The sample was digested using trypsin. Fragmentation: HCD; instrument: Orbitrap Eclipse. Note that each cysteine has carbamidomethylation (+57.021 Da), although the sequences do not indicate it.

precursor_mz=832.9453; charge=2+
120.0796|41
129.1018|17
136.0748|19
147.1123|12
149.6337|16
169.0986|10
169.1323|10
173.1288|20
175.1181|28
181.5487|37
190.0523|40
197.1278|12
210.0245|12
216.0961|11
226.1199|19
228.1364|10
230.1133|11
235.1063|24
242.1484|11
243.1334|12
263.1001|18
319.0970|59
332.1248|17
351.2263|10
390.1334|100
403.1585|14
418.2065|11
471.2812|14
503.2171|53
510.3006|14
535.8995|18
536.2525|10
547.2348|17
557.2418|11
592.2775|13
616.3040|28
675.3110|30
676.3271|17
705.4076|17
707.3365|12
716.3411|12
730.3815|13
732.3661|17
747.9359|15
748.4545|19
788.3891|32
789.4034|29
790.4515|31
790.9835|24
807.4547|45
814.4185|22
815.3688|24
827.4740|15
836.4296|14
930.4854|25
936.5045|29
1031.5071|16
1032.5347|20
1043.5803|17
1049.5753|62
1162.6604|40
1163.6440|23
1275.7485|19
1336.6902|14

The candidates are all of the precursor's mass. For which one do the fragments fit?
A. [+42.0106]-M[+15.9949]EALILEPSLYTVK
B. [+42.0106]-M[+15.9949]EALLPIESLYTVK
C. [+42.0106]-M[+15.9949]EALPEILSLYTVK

Option A, [+42.0106]-M[+15.9949]EALILEPSLYTVK. In terms of matched b and y ions, the counts are 12 for A, 10 for B and 8 for C.

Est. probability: 0.99
Peak identities: 129.1018: y(1)-H2O, 136.0748: imm. Y, 147.1123: y(1), 190.0523: b(1), 319.0970: b(2), 390.1334: b(3), 503.2171: b(4), 510.3006: y(4), 616.3040: b(5), 807.4547: y(7), 936.5045: y(8), 1049.5753: y(9), 1162.6604: y(10), 1275.7485: y(11)